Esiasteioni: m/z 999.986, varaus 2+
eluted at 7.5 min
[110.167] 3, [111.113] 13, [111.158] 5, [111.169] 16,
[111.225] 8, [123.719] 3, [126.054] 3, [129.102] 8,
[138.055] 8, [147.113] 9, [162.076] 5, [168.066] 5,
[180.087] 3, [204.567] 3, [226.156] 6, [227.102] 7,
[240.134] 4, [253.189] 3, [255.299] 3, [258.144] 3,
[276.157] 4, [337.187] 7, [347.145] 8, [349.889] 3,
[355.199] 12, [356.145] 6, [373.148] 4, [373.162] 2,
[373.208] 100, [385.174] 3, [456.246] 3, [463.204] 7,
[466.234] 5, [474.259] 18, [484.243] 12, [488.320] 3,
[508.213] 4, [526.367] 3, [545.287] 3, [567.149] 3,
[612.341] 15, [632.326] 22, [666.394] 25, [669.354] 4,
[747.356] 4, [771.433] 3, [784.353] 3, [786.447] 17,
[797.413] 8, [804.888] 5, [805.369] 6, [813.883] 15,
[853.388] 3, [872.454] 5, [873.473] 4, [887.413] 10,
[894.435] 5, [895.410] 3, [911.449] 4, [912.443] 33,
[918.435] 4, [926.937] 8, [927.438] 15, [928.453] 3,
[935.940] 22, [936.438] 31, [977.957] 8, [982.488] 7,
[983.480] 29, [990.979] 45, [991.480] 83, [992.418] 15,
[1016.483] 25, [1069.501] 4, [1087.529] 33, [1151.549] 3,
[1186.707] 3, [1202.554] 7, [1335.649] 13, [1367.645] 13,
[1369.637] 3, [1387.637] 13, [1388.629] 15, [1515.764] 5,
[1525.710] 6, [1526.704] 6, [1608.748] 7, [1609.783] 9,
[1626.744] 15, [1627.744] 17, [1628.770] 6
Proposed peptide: KPEEKGQDAPATDSATPEK
Assignment confidence: 0.99
Modified residues: none
Intensity explained: 74%
Bonds covered: 16 of 18
Protein: Uncharacterized protein (Amuc_1704, B2UMG6)
Position in protein: 479-497
Taxon: Akkermansia muciniphila
Observed mass: 1997.957 Da
Peak identities: 147.113 = y1, 276.157 = y2, 373.208 = y3, 474.259 = y4, 545.287 = y5, 632.326 = y6, 747.356 = y7, 1016.483 = y10, 1087.529 = y11, 1202.554 = y12, 1387.637 = y14, 887.413 = y17^2, 935.940 = y18^2, 226.156 = b2, 355.199 = b3, 484.243 = b4, 612.341 = b5, 669.354 = b6, 797.413 = b7, 912.443 = b8, 983.480 = b9, 1367.645 = b13, 1525.710 = b15, 1626.744 = b16, 813.883 = b16^2, 926.937 = b18^2, 129.102 = y1-18, 258.144 = y2-18, 456.246 = y4-18, 1369.637 = y14-18, 1627.744 = y16-17, 927.438 = y18-17^2, 337.187 = b3-18, 466.234 = b4-18, 894.435 = b8-18, 895.410 = b8-17, 1608.748 = b16-18, 804.888 = b16-18^2, 805.369 = b16-17^2, 990.979 = precursor-18^2, 991.480 = precursor-17^2, 227.102 = internal-PE, 240.134 = internal-APA, 356.145 = internal-PEE, 385.174 = internal-PATD, 936.438 = y18^2 iso1, 1388.629 = y14 iso1, 1526.704 = b15 iso1

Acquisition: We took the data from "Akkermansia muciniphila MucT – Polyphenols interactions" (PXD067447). The sample was sourced from Akkermansia muciniphila ATCC BAA-835. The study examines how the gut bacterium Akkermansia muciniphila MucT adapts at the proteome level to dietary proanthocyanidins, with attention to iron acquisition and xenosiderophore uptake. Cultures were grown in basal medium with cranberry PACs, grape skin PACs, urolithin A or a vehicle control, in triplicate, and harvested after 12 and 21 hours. Experimental condition: strain: MucT (ATCC BAA-835); material: cells; medium: basal medium; treatment: vehicle control; time: 12 h. Digestion enzyme: trypsin. Spectra from Orbitrap Exploris 480, fragmentation method HCD.